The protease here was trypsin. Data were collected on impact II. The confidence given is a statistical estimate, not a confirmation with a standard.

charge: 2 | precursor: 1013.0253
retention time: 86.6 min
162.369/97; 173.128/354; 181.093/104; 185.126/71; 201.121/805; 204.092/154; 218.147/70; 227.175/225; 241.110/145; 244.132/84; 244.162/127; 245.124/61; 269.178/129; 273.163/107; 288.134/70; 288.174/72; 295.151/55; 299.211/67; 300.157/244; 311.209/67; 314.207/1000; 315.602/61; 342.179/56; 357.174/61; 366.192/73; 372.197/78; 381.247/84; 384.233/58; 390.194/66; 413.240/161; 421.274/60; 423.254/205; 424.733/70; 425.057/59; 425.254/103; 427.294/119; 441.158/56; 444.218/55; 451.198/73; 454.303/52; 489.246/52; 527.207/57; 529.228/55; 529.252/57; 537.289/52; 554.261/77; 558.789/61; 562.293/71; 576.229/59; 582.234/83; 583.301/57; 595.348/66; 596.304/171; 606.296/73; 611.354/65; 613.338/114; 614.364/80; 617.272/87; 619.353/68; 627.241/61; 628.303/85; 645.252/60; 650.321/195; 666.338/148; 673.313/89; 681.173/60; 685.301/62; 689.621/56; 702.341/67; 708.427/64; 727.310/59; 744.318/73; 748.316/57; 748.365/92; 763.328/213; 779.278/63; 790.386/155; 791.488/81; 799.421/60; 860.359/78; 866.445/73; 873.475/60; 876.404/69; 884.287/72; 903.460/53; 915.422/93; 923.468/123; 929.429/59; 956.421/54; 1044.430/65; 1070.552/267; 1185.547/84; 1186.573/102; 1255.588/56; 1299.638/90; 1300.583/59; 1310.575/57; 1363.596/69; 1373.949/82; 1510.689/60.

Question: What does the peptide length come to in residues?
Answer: The peptide has 18 residues.

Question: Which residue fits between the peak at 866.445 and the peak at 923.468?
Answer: Gap: 57.023 | Match: glycine (G) | Residue mass: 57.021

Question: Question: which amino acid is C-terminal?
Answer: Lysine [K].

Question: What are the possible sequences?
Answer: TVLLADINDFGTVNEIYK
ID confidence: very high

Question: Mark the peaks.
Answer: 173.13 -> a2, 201.12 -> b2, 314.21 -> b3, 357.17 -> internal-NEI, 413.24 -> internal-LLAD, 423.25 -> y3, 427.29 -> b4, 595.35 -> b6-H2O, 650.32 -> y11^2, 666.34 -> y5, 708.43 -> b7-H2O, 866.45 -> y7, 923.47 -> y8, 1070.55 -> y9, 1185.55 -> y10, 1299.64 -> y11, 1510.69 -> y13-NH3

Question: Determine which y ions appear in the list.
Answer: y3, y5, y7, y8, y9, y10 and y11.

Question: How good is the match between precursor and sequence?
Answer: The error is -5.2 ppm, given a calculated m/z of 1013.0306.

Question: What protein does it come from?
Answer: 2-iminobutanoate/2-iminopropanoate deaminase (Rida, P52759), residues 80 to 97 (not unique: other genes encoding it, 1).

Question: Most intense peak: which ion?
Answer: mz=314.207; ion=b3; description=the first 3 residues (TVL), charge 1+